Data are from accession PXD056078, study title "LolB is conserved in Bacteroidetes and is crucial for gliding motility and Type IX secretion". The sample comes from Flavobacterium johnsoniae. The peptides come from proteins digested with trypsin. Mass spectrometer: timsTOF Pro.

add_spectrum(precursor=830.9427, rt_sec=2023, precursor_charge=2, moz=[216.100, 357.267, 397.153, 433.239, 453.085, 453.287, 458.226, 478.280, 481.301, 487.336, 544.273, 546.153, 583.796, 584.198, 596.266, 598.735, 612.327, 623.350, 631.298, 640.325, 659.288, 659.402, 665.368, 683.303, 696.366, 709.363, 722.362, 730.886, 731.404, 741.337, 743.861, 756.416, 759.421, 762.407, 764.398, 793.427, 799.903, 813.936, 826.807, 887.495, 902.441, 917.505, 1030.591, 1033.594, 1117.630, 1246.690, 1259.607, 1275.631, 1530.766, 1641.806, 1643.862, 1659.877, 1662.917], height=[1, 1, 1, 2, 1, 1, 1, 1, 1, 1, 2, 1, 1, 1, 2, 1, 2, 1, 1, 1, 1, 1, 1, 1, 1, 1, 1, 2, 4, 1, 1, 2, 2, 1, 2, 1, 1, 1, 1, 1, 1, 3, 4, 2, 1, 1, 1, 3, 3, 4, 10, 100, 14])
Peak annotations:
- 487.336: y4
- 917.505: y8
- 1030.591: y9
- 1117.630: y10
- 623.350: y11^2
- 730.886: y13^2
- 544.273: b5
- 631.298: b6
- 722.362: y13-NH3^2
Call: SITNQSLSDLDAKLR
Confidence: 90%
Close rivals: none
Precursor error: -5.0 ppm | Matched intensity: 8% | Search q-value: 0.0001 | Observed mass: 1659.871 Da